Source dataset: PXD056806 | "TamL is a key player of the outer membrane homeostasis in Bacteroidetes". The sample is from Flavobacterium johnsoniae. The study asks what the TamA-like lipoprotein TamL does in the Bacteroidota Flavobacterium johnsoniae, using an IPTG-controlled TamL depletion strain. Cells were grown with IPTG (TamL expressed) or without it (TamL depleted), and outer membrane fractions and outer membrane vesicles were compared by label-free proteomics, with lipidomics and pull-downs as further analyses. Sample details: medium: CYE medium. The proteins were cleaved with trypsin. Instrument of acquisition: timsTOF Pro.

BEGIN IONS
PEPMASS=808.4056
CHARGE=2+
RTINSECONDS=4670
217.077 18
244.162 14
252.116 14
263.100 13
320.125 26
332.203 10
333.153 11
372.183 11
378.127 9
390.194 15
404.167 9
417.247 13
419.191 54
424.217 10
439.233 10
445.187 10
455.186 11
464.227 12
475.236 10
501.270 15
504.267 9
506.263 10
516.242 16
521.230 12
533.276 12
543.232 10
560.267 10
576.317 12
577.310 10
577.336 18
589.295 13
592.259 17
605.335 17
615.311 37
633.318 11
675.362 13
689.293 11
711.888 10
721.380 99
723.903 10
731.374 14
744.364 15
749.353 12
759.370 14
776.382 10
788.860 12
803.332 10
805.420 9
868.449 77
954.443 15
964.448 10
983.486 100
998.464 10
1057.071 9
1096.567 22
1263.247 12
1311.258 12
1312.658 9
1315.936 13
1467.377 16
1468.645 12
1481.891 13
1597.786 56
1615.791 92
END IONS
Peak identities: 244.162 = y2 | 320.125 = int GFD | 419.191 = b4 | 577.336 = y5 | 615.311 = b6-H2O | 633.318 = b6 | 721.380 = y7 | 868.449 = y8 | 983.486 = y9 | 1096.567 = y10 | 1312.658 = y12 | 1615.791 = parent
Top candidate: VGFDTIDFGSFVSPK - 99%
Modifications: none; Molecular formula: C76H110N16O23; Monoisotopic mass: 1614.7930 Da; Precursor error: +2.3 ppm; Share of listed intensity explained: 46%; Residues the ladder does not order: V1-F3, G9-S10, F11-S13, P14-K15